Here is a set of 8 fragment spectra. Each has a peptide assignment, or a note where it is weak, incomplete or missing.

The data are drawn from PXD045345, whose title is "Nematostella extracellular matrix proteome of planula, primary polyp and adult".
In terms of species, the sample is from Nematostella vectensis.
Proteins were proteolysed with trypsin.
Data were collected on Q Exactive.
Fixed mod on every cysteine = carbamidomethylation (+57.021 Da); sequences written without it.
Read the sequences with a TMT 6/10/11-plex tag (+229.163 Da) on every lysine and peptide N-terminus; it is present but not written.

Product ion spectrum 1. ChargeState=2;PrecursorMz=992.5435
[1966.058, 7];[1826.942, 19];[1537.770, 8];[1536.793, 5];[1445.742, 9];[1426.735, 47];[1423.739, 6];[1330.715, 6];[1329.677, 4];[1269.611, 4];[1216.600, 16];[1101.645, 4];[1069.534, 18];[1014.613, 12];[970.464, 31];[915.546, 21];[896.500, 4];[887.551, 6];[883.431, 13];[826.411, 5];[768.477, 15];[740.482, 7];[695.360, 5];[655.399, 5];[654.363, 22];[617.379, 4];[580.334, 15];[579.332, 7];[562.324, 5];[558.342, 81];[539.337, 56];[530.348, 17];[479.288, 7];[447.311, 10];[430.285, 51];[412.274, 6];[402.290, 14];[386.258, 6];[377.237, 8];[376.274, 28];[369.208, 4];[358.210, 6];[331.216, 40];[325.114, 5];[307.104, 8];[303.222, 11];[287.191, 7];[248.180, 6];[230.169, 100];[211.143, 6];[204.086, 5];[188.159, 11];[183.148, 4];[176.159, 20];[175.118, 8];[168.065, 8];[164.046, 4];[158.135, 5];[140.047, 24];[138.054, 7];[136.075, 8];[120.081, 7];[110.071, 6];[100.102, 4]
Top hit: TVQPLFVSGGDDYK
Match probability: 99%
Matched intensity: 74%
Bonds covered: 12 of 13
Fragment annotation: y(1) 376.274, y(2) 539.337, y(3) 654.363, y(5) 826.411, y(6) 883.431, y(7) 970.464, y(8) 1069.534, y(9) 1216.600, y(10) 1329.677, y(11) 1426.735, b(1) 331.216, b(2) 430.285, b(3) 558.342, b(4) 655.399, b(5) 768.477, b(6) 915.546, b(7) 1014.613, b(8) 1101.645, b(11) 1330.715, b(12) 1445.742, y(12)-H2O 1536.793, y(12)-NH3 1537.770, b(2)-H2O 412.274, a(1) 303.222, a(2) 402.290, a(3) 530.348, a(5) 740.482, a(6) 887.551, internal PL-CO 183.148, internal PL 211.143, internal PLF 358.210, Imm-F 120.081, Imm-Y 136.075, whole tag 230.169

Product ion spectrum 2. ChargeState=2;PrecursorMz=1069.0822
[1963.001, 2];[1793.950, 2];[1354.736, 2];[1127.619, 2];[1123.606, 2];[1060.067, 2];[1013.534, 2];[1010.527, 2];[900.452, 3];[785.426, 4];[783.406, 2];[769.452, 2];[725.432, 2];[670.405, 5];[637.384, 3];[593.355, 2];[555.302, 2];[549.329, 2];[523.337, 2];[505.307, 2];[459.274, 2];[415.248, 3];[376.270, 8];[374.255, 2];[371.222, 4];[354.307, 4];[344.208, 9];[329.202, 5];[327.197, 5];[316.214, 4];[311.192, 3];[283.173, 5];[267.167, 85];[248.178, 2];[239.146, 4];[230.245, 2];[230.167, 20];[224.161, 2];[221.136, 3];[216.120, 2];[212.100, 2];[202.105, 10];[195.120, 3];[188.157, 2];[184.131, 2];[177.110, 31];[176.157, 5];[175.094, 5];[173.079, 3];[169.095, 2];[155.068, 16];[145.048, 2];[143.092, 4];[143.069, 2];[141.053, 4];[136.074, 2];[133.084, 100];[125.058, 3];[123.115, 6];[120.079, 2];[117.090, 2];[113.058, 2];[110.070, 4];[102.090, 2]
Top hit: NPNLDNLLLDDFFK isolated at M+1
Match probability: 85%
Matched intensity: 16%
Bonds covered: 10 of 13
Fragment annotation: y(1) 376.270, y(2) 523.337, y(3) 670.405, y(4) 785.426, y(5) 900.452, y(6) 1013.534, b(1) 344.208, b(3) 555.302, b(5) 783.406, b(7) 1010.527, b(8) 1123.606, a(1) 316.214, precursor-NH3²⁺ 1060.067, Imm-F 120.079, whole tag 230.167

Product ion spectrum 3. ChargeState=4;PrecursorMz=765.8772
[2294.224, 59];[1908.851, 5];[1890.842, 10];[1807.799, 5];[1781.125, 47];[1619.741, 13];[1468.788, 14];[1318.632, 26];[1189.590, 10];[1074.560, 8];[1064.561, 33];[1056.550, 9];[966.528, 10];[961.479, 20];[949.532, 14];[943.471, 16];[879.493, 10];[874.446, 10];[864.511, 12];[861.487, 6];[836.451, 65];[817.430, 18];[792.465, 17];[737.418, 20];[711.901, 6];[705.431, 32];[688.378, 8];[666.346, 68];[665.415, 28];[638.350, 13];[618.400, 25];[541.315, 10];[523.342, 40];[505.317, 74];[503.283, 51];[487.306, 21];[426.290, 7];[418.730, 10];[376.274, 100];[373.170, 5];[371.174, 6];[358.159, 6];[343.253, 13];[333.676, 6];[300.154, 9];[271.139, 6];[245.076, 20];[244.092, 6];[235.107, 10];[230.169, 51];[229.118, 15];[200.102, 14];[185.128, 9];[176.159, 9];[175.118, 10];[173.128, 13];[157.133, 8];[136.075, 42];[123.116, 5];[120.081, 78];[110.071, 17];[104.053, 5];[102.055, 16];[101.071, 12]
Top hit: LCYVALDFEQEMTTAASSSSLEK and a sodium ion in place of a proton (+21.982 Da), position not fixed by the fragments
Match probability: 90%
Fragment annotation: y(1) 376.274, y(2) 505.317, y(3) 618.400, y(4) 705.431, y(5) 792.465, y(6) 879.493, y(7) 966.528, b(1) 343.253, b(2) 503.283, b(3) 666.346, b(5) 836.451, b(6) 949.532, b(7) 1064.561, b(11) 1619.741, y(2)-H2O 487.306, y(6)-H2O 861.487, a(3) 638.350, internal AL-CO 157.133, internal AL 185.128, internal LD 229.118, internal ALD 300.154, Imm-Q 101.071, Imm-E 102.055, Imm-M 104.053, Imm-F 120.081, Imm-Y 136.075, whole tag 230.169

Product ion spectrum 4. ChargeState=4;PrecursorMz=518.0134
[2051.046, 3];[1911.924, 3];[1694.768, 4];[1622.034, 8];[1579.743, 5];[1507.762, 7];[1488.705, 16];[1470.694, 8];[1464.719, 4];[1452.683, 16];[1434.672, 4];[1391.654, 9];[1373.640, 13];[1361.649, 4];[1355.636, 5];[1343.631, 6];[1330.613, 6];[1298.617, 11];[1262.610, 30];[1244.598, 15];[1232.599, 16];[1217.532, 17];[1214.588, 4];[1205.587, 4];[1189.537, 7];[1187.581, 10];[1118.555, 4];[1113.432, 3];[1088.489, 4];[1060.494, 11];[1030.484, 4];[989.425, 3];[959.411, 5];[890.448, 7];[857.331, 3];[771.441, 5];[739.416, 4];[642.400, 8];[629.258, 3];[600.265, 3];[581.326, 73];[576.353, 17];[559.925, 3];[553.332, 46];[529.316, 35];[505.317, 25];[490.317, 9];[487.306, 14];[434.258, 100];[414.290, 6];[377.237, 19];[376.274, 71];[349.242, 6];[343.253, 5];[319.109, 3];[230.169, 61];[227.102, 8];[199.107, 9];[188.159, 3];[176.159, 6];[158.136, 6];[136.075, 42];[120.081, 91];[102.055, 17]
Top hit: FGFPEGSVELYAEK and a calcium ion in place of two protons (+37.947 Da), position not fixed by the fragments
Match probability: 90%
Fragment annotation: y(1) 376.274, y(2) 505.317, y(3) 576.353, y(4) 739.416, y(7) 1118.555, y(8) 1205.587, y(9) 1262.610, y(10) 1391.654, y(11) 1488.705, b(1) 377.237, b(2) 434.258, b(3) 581.326, b(9) 1217.532, b(10) 1330.613, y(2)-H2O 487.306, y(8)-H2O 1187.581, y(9)-H2O 1244.598, y(10)-H2O 1373.640, y(11)-H2O 1470.694, a(1) 349.242, a(3) 553.332, a(9) 1189.537, internal PE-CO 199.107, internal PE 227.102, Imm-E 102.055, Imm-F 120.081, Imm-Y 136.075, whole tag 230.169

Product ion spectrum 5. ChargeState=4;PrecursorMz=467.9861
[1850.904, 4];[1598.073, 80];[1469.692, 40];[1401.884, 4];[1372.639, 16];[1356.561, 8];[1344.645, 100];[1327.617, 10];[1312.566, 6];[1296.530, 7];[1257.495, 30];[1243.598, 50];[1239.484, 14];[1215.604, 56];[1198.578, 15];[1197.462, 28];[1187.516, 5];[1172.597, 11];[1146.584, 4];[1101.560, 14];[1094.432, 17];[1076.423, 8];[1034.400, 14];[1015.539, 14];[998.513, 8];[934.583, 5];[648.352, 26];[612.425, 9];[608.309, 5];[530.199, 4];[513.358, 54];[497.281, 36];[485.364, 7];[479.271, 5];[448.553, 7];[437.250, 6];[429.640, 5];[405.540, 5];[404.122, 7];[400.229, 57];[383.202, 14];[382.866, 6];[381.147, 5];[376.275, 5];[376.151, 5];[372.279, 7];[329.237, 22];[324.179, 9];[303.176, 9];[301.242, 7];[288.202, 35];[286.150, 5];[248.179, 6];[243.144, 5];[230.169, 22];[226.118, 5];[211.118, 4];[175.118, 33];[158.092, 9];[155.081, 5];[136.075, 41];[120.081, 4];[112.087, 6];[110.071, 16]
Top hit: no peptide assigned

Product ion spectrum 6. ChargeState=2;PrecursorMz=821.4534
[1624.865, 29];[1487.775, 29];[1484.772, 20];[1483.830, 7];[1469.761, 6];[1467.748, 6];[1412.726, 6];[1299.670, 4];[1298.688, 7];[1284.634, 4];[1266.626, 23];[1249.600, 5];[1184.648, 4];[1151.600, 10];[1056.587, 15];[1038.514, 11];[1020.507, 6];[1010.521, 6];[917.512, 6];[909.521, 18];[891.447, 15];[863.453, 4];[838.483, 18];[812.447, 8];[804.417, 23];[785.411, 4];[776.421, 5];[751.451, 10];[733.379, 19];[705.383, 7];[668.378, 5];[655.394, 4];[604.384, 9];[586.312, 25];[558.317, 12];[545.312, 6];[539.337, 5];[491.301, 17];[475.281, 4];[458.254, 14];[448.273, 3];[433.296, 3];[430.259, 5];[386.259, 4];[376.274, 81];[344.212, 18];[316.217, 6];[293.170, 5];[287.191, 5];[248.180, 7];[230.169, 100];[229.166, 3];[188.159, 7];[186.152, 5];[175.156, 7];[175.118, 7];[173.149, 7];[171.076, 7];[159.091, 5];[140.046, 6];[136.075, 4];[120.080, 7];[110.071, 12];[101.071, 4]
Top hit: NNQFASFIDK
Match probability: 99%
Matched intensity: 68%
Bonds covered: 9 of 9
Fragment annotation: y(1) 376.274, y(2) 491.301, y(3) 604.384, y(4) 751.451, y(5) 838.483, y(6) 909.521, y(7) 1056.587, y(8) 1184.648, y(9) 1298.688, b(1) 344.212, b(2) 458.254, b(3) 586.312, b(4) 733.379, b(5) 804.417, b(6) 891.447, b(7) 1038.514, b(8) 1151.600, b(9) 1266.626, b(7)-H2O 1020.507, b(9)-NH3 1249.600, a(1) 316.217, a(2) 430.259, a(3) 558.317, a(4) 705.383, a(5) 776.421, a(6) 863.453, a(7) 1010.521, precursor-H2O²⁺ 812.447, Imm-Q 101.071, Imm-F 120.080, whole tag 230.169

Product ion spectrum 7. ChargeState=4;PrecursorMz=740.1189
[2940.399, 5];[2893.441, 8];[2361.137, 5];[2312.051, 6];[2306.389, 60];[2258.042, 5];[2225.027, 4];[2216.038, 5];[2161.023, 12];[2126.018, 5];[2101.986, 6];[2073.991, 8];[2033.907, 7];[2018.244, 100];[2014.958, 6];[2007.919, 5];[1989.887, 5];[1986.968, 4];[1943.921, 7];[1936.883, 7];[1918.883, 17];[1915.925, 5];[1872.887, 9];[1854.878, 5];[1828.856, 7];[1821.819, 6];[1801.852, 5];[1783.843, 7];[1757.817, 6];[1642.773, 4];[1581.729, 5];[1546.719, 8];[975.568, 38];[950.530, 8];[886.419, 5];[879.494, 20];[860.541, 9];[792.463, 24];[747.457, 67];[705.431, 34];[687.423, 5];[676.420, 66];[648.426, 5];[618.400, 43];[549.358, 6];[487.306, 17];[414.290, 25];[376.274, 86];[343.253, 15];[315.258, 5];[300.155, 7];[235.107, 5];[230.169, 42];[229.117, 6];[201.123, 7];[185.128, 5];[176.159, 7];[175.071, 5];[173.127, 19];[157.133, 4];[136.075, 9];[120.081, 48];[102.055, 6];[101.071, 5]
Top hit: LAYVALDFEQEM[Oxidation]ATAAASSSLEK with a calcium ion in place of two protons (+37.947 Da); the site is not settled
Match probability: 90%
Fragment annotation: y(1) 376.274, y(3) 618.400, y(4) 705.431, y(5) 792.463, y(6) 879.494, y(7) 950.530, b(1) 343.253, b(2) 414.290, b(4) 676.420, b(5) 747.457, b(6) 860.541, b(7) 975.568, b(11) 1546.719, b(15) 1936.883, b(16) 2007.919, y(2)-H2O 487.306, y(4)-H2O 687.423, y(14)-CH4SO 1642.773, y(17)-CH4SO 2033.907, b(14)-CH4SO 1801.852, b(15)-CH4SO 1872.887, b(15)-H2O 1918.883, b(16)-CH4SO 1943.921, b(17)-CH4SO 2014.958, b(18)-CH4SO 2101.986, a(1) 315.258, a(3) 549.358, a(4) 648.426, internal AL-CO 157.133, internal SL-CO 173.127, internal SS 175.071, internal AL 185.128, internal SL 201.123, internal LD 229.117, internal AY 235.107, internal ALD 300.155, Imm-Q 101.071, Imm-E 102.055, Imm-F 120.081, Imm-Y 136.075, whole tag 230.169

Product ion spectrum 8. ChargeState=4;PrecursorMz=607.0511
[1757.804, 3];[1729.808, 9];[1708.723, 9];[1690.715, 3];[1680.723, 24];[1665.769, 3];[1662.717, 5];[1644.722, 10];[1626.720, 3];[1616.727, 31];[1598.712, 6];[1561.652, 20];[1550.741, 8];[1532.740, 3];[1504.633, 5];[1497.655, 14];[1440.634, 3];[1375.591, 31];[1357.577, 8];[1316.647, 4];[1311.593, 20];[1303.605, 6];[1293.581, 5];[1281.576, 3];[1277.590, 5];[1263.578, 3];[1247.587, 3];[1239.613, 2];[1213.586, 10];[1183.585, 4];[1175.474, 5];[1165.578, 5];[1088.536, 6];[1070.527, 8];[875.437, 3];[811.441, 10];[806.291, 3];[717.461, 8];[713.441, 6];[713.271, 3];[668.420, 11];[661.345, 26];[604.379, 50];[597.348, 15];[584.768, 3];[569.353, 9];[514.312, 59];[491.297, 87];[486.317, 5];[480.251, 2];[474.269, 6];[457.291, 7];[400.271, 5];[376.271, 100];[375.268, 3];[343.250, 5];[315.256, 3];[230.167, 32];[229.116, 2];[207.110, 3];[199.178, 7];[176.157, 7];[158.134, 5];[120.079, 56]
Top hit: LGGGM[Oxidation]VDSFLDEGFLLDK with a calcium ion in place of two protons (+37.947 Da) (unlocalised)
Match probability: 90%
Fragment annotation: y(1) 376.271, y(2) 491.297, y(3) 604.379, y(4) 717.461, y(9) 1316.647, y(11) 1550.741, y(12) 1665.769, b(1) 343.250, b(2) 400.271, b(3) 457.291, b(4) 514.312, b(5) 661.345, b(7) 875.437, b(11) 1375.591, b(12) 1504.633, b(13) 1561.652, b(14) 1708.723, y(2)-NH3 474.269, y(11)-H2O 1532.740, b(5)-CH4SO 597.348, b(7)-CH4SO 811.441, b(11)-CH4SO 1311.593, b(11)-H2O 1357.577, b(12)-CH4SO 1440.634, b(13)-CH4SO 1497.655, b(14)-CH4SO 1644.722, b(14)-H2O 1690.715, b(15)-CH4SO 1757.804, a(1) 315.256, a(4) 486.317, a(14) 1680.723, internal LD 229.116, Imm-F 120.079, whole tag 230.167